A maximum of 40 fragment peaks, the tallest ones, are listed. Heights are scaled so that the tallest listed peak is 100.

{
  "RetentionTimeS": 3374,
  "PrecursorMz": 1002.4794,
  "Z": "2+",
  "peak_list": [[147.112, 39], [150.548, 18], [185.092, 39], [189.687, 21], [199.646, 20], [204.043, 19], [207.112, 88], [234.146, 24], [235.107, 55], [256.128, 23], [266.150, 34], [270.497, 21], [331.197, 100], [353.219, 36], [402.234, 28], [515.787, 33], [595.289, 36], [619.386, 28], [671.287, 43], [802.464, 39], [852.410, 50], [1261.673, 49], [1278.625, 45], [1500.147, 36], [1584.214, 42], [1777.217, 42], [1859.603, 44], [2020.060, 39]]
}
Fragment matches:
147.112: y1
234.146: y2
331.197: y3
402.234: y4
852.410: y8
1278.625: y12
235.107: b2
595.289: b5
207.112: a2
185.092: internal PS
256.128: internal SAP
Candidate sequences:
1) SFVNFMAQQVFSESAPSK	0.90
Modifications: none | Calculated monoisotopic mass: 2002.9459 Da | Precursor mass error: -0.8 ppm | Intensity explained: 48% | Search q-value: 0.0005 | Source protein: Acrosomal protein KIAA1210 (Kiaa1210, E9Q0C6) | Taxon: Mus musculus | Order not shown by the fragments: S1-F2, V3-F5, A7-V10, F11-S14

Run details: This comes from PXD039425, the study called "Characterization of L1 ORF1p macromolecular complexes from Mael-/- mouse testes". Organism of origin: Mus musculus. Digestion of the proteins employed trypsin. How were the spectra acquired? On Q Exactive, using HCD.